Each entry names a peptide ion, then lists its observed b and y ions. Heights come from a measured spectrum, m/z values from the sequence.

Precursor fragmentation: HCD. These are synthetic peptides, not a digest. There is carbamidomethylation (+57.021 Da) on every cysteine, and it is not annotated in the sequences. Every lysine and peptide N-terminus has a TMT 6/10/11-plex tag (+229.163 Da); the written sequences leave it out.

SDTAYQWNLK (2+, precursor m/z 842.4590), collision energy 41
317.2022, 200 = b(1)
376.2757, 659 = y(1)
432.2292, 999 = b(2)
489.3598, 320 = y(2)
533.2769, 559 = b(3)
576.3242, 330 = y(7)++
603.4027, 230 = y(3)
604.3140, 829 = b(4)
767.3773, 509 = b(5)
789.4821, 200 = y(4)
895.4359, 470 = b(6)
917.5406, 60 = y(5)
1080.6040, 40 = y(6)
1081.5151, 50 = b(7)
1195.5581, 50 = b(8)
1252.6887, 20 = y(8)

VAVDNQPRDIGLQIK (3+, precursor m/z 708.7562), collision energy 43
329.2386, 929 = b(1)
376.2757, 999 = y(1)
400.2757, 929 = b(2)
489.3598, 340 = y(2)
499.3441, 410 = b(3)
555.3169, 30 = b(8)++
612.8303, 100 = b(9)++
614.3711, 709 = b(4)
617.4184, 180 = y(3)
634.8980, 70 = y(9)++
697.8831, 30 = b(11)++
698.9273, 10 = y(10)++
728.4140, 200 = b(5)
754.4252, 40 = b(12)++
755.9488, 230 = y(11)++
787.5239, 190 = y(5)
813.4623, 30 = y(12)++
818.4544, 80 = b(13)++
856.4726, 210 = b(6)
862.9965, 20 = y(13)++
898.5150, 50 = y(14)++
900.6080, 80 = y(6)
953.5254, 20 = b(7)
1015.6349, 40 = y(7)
1224.6534, 10 = b(9)
1268.7888, 10 = y(9)
1337.7374, 30 = b(10)

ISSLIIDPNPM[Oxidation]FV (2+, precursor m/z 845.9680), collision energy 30
265.1547, 50 = y(2)
343.2543, 60 = b(1)
412.1901, 50 = y(3)
430.2863, 30 = b(2)
509.2428, 739 = y(4)
517.3184, 60 = b(3)
623.2858, 20 = y(5)
630.4024, 250 = b(4)
720.3385, 90 = y(6)
743.4865, 450 = b(5)
835.3655, 40 = y(7)
856.5705, 380 = b(6)
971.5975, 999 = b(7)
1068.6503, 30 = b(8)
1182.6931, 559 = b(9)

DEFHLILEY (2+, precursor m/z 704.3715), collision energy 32
182.0812, 10 = y(1)
311.1237, 20 = y(2)
345.1971, 10 = b(1)
379.6872, 999 = b(4)++
424.2078, 20 = y(3)
436.2292, 889 = b(5)++
474.2397, 40 = b(2)
492.7712, 370 = b(6)++
549.3133, 140 = b(7)++
613.8346, 100 = b(8)++
621.3082, 210 = b(3)
758.3671, 290 = b(4)
871.4511, 140 = b(5)
984.5352, 70 = b(6)
1097.6193, 10 = b(7)